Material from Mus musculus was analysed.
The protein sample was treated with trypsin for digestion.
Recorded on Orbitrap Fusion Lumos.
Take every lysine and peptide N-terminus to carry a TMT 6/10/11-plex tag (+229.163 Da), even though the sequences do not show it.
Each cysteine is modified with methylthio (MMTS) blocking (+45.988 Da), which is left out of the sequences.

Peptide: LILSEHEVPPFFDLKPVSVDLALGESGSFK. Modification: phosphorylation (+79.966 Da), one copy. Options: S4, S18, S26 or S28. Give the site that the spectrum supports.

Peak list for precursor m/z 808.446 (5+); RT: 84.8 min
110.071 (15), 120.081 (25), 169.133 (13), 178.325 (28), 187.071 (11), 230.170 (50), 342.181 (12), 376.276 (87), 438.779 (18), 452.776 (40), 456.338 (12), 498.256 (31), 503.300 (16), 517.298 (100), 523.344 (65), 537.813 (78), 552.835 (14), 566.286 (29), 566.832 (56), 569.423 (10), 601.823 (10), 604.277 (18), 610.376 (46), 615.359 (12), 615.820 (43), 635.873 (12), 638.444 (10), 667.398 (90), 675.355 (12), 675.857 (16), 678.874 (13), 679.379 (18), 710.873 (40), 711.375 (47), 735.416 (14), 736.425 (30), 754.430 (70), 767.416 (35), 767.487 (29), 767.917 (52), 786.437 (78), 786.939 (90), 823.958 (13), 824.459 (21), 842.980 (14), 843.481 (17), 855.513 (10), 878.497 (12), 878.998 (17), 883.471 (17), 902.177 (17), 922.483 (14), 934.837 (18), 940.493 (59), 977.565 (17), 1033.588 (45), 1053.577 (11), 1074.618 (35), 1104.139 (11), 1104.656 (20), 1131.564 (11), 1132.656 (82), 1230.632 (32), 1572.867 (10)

S4 bears the modification, and the peptide is LILS[Phospho]EHEVPPFFDLKPVSVDLALGESGSFK. Supporting ion data: b7++ at 566.286, b8++ at 615.820 and b8 at 1230.632. Fit: S4, not S18. With the modification on S4 there is a fit to b8++ at 615.820, y5 at 754.430 and y7 at 940.493; with it on S26 there is not. The signal assigned to y4 at 667.398, y5 at 754.430 and y7 at 940.493 is compatible with S4 and not with S28.

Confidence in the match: firm
Peak labels: 110.07 -> immonium H | 120.08 -> immonium F | 187.07 -> internal GE | 230.17 -> tag ion | 342.18 -> internal PPF | 376.28 -> y1 | 452.78 -> b6-H3PO4++ | 456.34 -> b2 | 498.26 -> internal PVSVD | 517.30 -> b7-H3PO4++ | 523.34 -> y2 | 566.29 -> b7++ | 566.83 -> b8-H3PO4++ | 569.42 -> b3 | 604.28 -> internal PPFFD | 610.38 -> y3 | 615.36 -> b9-H3PO4++ | 615.82 -> b8++ | 638.44 -> b4-H3PO4 | 667.40 -> y4 | 736.43 -> b4 | 754.43 -> y5 | 767.49 -> b5-H3PO4 | 883.47 -> y6 | 922.48 -> y7-H2O | 940.49 -> y7 | 977.57 -> internal PFFDLK | 1053.58 -> y8 | 1131.56 -> b7 | 1132.66 -> b8-H3PO4 | 1230.63 -> b8